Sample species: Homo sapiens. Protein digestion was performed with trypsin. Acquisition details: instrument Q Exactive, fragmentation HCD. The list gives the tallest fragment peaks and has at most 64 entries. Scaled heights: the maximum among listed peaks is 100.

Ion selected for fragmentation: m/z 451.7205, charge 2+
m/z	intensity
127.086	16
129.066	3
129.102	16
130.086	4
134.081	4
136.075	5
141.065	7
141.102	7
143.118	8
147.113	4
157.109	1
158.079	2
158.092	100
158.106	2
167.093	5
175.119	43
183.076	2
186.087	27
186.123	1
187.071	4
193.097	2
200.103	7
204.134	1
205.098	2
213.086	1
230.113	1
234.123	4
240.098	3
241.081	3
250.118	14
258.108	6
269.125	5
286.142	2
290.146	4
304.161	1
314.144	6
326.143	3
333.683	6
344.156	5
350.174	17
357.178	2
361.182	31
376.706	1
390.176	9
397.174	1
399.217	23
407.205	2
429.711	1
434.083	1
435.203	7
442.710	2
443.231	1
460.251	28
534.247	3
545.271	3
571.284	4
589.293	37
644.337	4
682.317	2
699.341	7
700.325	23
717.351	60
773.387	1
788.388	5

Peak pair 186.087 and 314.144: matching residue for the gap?
Observed 128.057, residue mass 128.059, matched to glutamine (Q).

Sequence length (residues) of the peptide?
Its length is 8 residues.

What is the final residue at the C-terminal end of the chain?
That is arginine (R).

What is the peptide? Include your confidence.
(cam)-GAQEVGER
Confidence: high

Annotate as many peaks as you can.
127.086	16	none
129.066	3	none
129.102	16	none
130.086	4	none
134.081	4	none
136.075	5	none
141.065	7	none
141.102	7	none
143.118	8	none
147.113	4	none
157.109	1	y1-H2O
158.079	2	none
158.092	100	a2
158.106	2	none
167.093	5	none
175.119	43	y1
183.076	2	none
186.087	27	b2
186.123	1	none
187.071	4	int. GE
193.097	2	none
200.103	7	int. AQ
204.134	1	none
205.098	2	none
213.086	1	none
230.113	1	int. QE-CO
234.123	4	none
240.098	3	int. QE-H2O
241.081	3	none
250.118	14	none
258.108	6	int. QE
269.125	5	none
286.142	2	y5-H2O 2+
290.146	4	none
304.161	1	y2
314.144	6	b3
326.143	3	none
333.683	6	none
344.156	5	y3-NH3
350.174	17	y6-H2O 2+
357.178	2	int. QEV
361.182	31	y3
376.706	1	none
390.176	9	none
397.174	1	none
399.217	23	none
407.205	2	none
429.711	1	none
434.083	1	none
435.203	7	none
442.710	2	precursor-H2O 2+
443.231	1	none
460.251	28	y4
534.247	3	none
545.271	3	none
571.284	4	y5-H2O
589.293	37	y5
644.337	4	none
682.317	2	none
699.341	7	y6-H2O
700.325	23	y6-NH3
717.351	60	y6
773.387	1	none
788.388	5	y7